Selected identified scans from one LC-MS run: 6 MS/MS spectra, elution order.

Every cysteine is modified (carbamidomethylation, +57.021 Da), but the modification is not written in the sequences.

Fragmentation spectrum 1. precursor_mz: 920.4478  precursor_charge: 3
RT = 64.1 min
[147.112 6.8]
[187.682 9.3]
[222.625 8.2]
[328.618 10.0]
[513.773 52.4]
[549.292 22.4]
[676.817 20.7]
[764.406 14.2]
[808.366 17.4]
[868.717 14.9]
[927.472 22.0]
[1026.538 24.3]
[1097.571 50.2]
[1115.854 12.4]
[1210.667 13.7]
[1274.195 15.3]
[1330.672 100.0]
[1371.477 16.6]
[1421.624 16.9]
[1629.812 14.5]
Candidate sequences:
* IHREEVYVAIQDQNQQSATTDADK: 0.90
PTMs: none
Monoisotopic mass: 2758.3158 Da
Organism: Bdellovibrio bacteriovorus
Explained peaks: y(1)+ (147.112); y(8)+ (808.366); y(13)+ (1421.624); b(6)+ (764.406); b(7)+ (927.472); b(8)+ (1026.538); b(8)++ (513.773); b(9)+ (1097.571); b(9)++ (549.292); b(10)+ (1210.667)

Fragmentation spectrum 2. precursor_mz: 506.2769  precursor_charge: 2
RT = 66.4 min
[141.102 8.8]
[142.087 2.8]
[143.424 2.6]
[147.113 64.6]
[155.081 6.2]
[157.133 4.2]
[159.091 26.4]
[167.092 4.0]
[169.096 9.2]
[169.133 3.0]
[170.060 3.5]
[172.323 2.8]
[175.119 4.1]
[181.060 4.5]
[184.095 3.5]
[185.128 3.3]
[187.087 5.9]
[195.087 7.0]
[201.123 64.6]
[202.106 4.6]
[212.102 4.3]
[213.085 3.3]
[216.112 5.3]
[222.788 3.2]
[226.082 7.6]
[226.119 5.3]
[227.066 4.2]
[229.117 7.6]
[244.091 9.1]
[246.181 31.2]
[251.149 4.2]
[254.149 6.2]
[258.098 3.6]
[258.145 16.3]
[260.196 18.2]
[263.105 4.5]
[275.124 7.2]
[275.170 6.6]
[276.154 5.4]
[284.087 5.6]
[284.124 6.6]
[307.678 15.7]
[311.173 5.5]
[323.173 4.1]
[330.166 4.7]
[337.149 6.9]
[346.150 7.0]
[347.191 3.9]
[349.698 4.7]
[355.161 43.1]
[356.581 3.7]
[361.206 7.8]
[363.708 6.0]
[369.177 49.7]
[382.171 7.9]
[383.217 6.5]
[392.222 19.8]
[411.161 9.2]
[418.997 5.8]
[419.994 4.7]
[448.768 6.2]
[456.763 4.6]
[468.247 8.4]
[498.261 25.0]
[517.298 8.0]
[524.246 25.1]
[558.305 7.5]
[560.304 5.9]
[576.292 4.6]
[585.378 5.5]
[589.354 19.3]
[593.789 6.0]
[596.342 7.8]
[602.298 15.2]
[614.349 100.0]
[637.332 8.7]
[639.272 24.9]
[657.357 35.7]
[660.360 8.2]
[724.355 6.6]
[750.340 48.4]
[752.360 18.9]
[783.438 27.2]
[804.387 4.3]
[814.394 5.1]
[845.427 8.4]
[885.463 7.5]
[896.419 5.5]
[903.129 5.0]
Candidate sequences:
* DLGHTDILK: 0.99
PTMs: none
Monoisotopic mass: 1010.5397 Da
Explained peaks: y(1)+ (147.113); y(2)+ (260.196); y(5)+ (589.354); y(6)++ (363.708); y(7)+ (783.438); y(7)++ (392.222); y(8)++ (448.768); b(2)+ (229.117); b(4)++ (212.102); b(5)+ (524.246); b(6)+ (639.272); b(7)+ (752.360); y(7)-H2O++ (383.217); a(2)+ (201.123); a(3)+ (258.145); internal TDI (330.166); internal GHTD (411.161)

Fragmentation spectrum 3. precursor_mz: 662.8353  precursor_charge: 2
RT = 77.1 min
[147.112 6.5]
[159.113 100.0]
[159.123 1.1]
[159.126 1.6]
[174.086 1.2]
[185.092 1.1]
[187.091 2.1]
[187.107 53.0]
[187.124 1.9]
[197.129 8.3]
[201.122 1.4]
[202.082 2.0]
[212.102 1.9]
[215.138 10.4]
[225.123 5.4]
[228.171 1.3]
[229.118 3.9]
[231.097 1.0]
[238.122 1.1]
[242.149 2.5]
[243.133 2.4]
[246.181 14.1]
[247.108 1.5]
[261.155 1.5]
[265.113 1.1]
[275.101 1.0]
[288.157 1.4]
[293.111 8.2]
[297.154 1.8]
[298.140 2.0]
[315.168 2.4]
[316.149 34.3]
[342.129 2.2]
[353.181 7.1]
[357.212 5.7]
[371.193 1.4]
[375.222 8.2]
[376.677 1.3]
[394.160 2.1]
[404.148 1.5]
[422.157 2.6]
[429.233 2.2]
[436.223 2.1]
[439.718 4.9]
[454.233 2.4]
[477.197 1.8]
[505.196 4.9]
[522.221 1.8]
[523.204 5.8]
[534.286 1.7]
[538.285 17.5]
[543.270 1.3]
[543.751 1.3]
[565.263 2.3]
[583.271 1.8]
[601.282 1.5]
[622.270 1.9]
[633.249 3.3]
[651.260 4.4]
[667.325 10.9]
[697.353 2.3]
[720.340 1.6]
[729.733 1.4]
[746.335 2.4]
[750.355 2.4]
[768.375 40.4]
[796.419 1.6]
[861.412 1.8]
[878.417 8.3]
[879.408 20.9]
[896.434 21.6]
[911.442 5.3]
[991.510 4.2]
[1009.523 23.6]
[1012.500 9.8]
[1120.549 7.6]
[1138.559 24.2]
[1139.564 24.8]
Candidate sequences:
* SVELQTEYEVK: 0.99
PTMs: none
Monoisotopic mass: 1323.6558 Da
Organism: Bdellovibrio bacteriovorus
Explained peaks: y(1)+ (147.112); y(2)+ (246.181); y(3)+ (375.222); y(4)+ (538.285); y(5)+ (667.325); y(6)+ (768.375); y(7)+ (896.434); y(8)+ (1009.523); y(9)+ (1138.559); b(2)+ (187.107); b(3)+ (316.149); b(4)+ (429.233); y(2)-H2O+ (228.171); y(3)-H2O+ (357.212); y(7)-H2O+ (878.417); y(7)-NH3+ (879.408); y(7)-H2O++ (439.718); y(8)-H2O+ (991.510); y(9)-H2O+ (1120.549); b(3)-H2O+ (298.140); a(2)+ (159.113); a(3)+ (288.157); internal VE-CO (201.122); internal EL-CO (215.138); internal EL-H2O (225.123); internal VE (229.118); internal TE (231.097); internal LQ (242.149); internal EL (243.133); internal EY-H2O (275.101); internal EY (293.111); internal ELQ-H2O (353.181); internal ELQ (371.193); internal TEY (394.160); internal EYE (422.157); internal QTEY (522.221); internal TEYE (523.204); y(9)+ isotope (1139.564)

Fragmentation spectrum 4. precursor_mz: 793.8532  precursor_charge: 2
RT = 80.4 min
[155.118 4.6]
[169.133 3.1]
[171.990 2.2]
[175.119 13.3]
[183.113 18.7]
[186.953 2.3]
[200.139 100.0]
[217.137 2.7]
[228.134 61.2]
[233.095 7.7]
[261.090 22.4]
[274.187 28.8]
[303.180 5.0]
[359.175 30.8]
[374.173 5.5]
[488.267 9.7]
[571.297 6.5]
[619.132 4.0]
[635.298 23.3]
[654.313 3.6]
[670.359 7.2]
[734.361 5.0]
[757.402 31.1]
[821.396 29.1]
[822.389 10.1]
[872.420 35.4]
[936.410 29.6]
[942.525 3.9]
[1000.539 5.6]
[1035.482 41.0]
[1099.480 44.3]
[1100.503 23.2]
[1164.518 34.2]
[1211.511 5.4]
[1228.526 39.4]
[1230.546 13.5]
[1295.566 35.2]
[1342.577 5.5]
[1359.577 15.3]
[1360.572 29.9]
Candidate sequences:
* NLMEYDSVM(ox)NAQR: 0.90
* NLMEYDSVMNSQR: 0.10
PTMs: oxidation on M9
Monoisotopic mass: 1585.6865 Da
Organism: Bdellovibrio bacteriovorus
Explained peaks, assuming the first: y(1)+ (175.119); y(2)+ (303.180); y(4)+ (488.267); y(5)+ (635.298); y(6)+ (734.361); y(7)+ (821.396); y(8)+ (936.410); y(9)+ (1099.480); y(10)+ (1228.526); y(11)+ (1359.577); b(2)+ (228.134); b(3)+ (359.175); y(5)-CH4SO+ (571.297); y(6)-CH4SO+ (670.359); y(8)-CH4SO+ (872.420); y(9)-CH4SO+ (1035.482); y(10)-NH3+ (1211.511); y(11)-CH4SO+ (1295.566); a(2)+ (200.139); internal ME-CO (233.095); internal ME (261.090); internal LME (374.173)

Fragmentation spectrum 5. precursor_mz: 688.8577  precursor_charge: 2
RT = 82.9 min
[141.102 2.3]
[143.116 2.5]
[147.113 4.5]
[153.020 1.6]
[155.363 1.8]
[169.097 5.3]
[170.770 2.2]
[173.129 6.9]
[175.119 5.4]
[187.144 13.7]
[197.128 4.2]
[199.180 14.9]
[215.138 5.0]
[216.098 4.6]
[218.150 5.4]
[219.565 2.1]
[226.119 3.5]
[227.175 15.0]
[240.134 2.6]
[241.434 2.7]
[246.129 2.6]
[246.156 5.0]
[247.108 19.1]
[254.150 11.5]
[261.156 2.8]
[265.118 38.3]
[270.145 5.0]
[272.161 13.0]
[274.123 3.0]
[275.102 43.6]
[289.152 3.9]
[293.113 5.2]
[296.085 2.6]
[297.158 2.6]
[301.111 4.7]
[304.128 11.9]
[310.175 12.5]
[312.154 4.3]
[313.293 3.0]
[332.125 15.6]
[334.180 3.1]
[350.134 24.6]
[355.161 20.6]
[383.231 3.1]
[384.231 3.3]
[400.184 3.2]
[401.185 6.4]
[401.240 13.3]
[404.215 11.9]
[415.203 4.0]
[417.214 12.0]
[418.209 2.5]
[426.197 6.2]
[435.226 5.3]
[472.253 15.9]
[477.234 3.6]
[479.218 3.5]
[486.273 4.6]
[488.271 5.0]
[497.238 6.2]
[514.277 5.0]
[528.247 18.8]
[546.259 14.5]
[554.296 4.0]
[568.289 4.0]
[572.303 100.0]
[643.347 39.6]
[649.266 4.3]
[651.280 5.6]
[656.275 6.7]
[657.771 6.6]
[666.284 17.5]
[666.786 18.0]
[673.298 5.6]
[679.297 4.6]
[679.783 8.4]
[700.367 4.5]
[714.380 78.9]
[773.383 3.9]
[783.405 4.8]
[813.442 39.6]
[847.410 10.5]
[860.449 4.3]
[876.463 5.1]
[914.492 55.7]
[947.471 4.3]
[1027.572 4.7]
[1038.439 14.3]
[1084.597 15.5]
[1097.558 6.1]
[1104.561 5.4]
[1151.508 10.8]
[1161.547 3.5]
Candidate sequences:
* EYGLTVAAPAGEAK: 0.99
PTMs: none
Monoisotopic mass: 1375.6983 Da
Organism: Bdellovibrio bacteriovorus
Explained peaks: y(1)+ (147.113); y(2)+ (218.150); y(4)+ (404.215); y(6)+ (572.303); y(7)+ (643.347); y(8)+ (714.380); y(9)+ (813.442); y(10)+ (914.492); y(11)+ (1027.572); y(12)+ (1084.597); b(2)+ (293.113); b(3)+ (350.134); y(6)-H2O+ (554.296); b(2)-H2O+ (275.102); b(3)-H2O+ (332.125); b(5)-H2O+ (546.259); a(2)+ (265.118); internal AP-CO (141.102); internal AP (169.097); internal LT-CO (187.144); internal LT-H2O (197.128); internal LT (215.138); internal PAG (226.119); internal AAP (240.134); internal GLT-H2O (254.150); internal GLT (272.161); internal APAG (297.158); internal PAGE (355.161); internal PAGEA (426.197); internal YGLT (435.226)

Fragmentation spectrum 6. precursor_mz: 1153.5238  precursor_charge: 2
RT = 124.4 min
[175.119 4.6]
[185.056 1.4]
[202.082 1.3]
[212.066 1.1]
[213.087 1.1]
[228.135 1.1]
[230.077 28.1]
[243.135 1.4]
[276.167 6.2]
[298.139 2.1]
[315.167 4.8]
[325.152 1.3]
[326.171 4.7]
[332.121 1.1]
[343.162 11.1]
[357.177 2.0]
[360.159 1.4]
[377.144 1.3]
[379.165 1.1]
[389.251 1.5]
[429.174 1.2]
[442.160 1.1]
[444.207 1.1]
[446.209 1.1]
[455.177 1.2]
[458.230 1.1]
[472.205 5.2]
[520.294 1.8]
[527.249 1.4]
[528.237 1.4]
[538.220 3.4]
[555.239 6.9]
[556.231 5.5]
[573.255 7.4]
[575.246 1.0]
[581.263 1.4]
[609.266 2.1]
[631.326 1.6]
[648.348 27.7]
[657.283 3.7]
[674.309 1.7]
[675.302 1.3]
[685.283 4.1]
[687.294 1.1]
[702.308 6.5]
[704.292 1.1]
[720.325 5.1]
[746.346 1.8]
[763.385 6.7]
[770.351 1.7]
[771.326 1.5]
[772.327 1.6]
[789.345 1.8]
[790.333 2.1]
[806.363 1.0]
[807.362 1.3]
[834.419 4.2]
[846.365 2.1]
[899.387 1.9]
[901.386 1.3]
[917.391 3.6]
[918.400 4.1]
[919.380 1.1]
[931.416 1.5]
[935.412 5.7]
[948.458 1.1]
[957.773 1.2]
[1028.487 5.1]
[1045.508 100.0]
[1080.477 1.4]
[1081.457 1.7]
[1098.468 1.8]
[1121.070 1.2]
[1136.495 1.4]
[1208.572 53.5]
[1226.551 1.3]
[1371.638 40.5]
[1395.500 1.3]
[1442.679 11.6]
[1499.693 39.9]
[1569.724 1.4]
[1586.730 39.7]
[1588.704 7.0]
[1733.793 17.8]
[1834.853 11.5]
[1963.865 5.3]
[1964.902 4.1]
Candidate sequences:
* DNIETFSGAYYPNADQMITR: 0.99
PTMs: none
Monoisotopic mass: 2305.0321 Da
Explained peaks: y(1)+ (175.119); y(2)+ (276.167); y(3)+ (389.251); y(4)+ (520.294); y(5)+ (648.348); y(6)+ (763.385); y(7)+ (834.419); y(8)+ (948.458); y(9)+ (1045.508); y(10)+ (1208.572); y(11)+ (1371.638); y(12)+ (1442.679); y(13)+ (1499.693); y(14)+ (1586.730); y(15)+ (1733.793); y(16)+ (1834.853); y(17)+ (1963.865); b(2)+ (230.077); b(3)+ (343.162); b(4)+ (472.205); b(5)+ (573.255); b(6)+ (720.325); b(7)+ (807.362); b(9)+ (935.412); b(10)+ (1098.468); y(5)-NH3+ (631.326); y(6)-NH3+ (746.346); y(8)-NH3+ (931.416); y(9)-NH3+ (1028.487); y(14)-NH3+ (1569.724); b(2)-H2O+ (212.066); b(3)-H2O+ (325.152); b(4)-NH3+ (455.177); b(5)-H2O+ (555.239); b(5)-NH3+ (556.231); b(6)-H2O+ (702.308); b(7)-H2O+ (789.345); b(7)-NH3+ (790.333); b(8)-H2O+ (846.365); b(9)-H2O+ (917.391); b(9)-NH3+ (918.400); b(10)-H2O+ (1080.477); b(10)-NH3+ (1081.457); a(2)+ (202.082); a(3)+ (315.167); a(4)+ (444.207); internal NI (228.135); internal IE (243.135); internal NIE (357.177); internal SGAY (379.165); internal NADQ (429.174)

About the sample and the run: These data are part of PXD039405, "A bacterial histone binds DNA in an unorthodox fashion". Enzyme used for proteolysis: trypsin. Fragmentation | HCD.